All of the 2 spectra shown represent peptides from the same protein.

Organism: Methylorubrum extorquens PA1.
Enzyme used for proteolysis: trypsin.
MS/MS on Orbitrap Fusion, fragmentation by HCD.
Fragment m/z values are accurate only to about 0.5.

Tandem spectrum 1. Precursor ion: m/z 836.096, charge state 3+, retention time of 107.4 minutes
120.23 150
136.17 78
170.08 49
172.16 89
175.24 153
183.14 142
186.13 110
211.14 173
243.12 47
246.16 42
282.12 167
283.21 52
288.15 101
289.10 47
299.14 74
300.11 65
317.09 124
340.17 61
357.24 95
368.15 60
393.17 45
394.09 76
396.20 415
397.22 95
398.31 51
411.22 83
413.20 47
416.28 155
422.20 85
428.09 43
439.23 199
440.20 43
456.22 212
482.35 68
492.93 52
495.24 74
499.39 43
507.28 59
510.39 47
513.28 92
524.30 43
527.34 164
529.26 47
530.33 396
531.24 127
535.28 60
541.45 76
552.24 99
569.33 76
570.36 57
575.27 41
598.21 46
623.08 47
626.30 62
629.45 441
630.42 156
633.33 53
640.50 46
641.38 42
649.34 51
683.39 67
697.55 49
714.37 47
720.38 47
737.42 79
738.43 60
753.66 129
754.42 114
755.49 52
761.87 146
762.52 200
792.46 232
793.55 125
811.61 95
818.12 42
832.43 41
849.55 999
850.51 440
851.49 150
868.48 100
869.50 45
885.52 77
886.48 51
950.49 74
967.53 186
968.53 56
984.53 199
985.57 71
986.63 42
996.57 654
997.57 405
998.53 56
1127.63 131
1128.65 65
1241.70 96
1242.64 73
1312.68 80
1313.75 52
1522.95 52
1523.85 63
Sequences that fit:
#1 GNANVINAMVPLANMFGYVNQLR | high
Fragment annotation:
120.23 F immonium
136.17 Y immonium
172.16 b2
175.24 y1
243.12 b3
288.15 y2
340.17 b4-NH3
357.24 b4
416.28 y3
439.23 b5-NH3
440.20 b5-NH3 isotope
456.22 b5
513.28 y4-NH3
530.33 y4
531.24 y4 isotope
552.24 b6-NH3
569.33 b6
629.45 y5
630.42 y5 isotope
633.33 b13(2+)
683.39 b7
737.42 b8-NH3
761.87 y13(2+)
792.46 y6
793.55 y6 isotope
811.61 y14(2+)
832.43 y7-NH3
849.55 y7
850.51 y7 isotope
885.52 b9
886.48 b9 isotope
967.53 b10-NH3
968.53 b10-NH3 isotope
984.53 b10
985.57 b10 isotope
996.57 y8
997.57 y8 isotope
1127.63 y9
1128.65 y9 isotope
1241.70 y10
1242.64 y10 isotope
1312.68 y11
1313.75 y11 isotope
1522.95 y13

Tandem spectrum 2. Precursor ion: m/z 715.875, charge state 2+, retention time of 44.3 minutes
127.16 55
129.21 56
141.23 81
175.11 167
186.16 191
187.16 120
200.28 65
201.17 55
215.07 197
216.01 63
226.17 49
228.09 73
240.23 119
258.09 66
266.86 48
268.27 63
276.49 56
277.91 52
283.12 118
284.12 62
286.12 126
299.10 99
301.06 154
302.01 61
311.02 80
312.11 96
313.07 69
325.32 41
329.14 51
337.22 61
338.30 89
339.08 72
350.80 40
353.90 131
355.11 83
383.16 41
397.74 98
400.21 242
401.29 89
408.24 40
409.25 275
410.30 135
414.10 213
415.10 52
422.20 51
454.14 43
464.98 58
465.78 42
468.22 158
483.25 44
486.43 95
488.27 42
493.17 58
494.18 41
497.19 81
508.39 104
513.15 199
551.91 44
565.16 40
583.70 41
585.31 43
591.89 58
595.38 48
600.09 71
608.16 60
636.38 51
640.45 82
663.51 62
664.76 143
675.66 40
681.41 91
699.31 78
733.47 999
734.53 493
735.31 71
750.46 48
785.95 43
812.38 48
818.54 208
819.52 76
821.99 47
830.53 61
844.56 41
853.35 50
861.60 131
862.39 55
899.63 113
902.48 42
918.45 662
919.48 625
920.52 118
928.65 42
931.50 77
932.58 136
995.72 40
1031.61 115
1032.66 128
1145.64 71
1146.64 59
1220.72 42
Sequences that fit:
#1 VDANIGQPQVAYR | high
Fragment annotation:
175.11 y1
215.07 b2
258.09 a3
268.27 b3-H2O
286.12 b3
338.30 y2
383.16 b4-NH3
400.21 b4
401.29 b4 isotope
409.25 y3
508.39 y4
513.15 b5
636.38 y5
681.41 b7-NH3
733.47 y6
734.53 y6 isotope
861.60 y7
918.45 y8
1031.61 y9
1145.64 y10
1146.64 y10 isotope

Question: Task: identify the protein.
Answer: Elongation factor G (fusA, A9W4P8).

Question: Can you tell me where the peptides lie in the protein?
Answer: VDANIGQPQVAYR (471-483), GNANVINAMVPLANMFGYVNQLR (637-659).

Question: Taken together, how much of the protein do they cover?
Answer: 5% of the protein: 36 of 691 residues.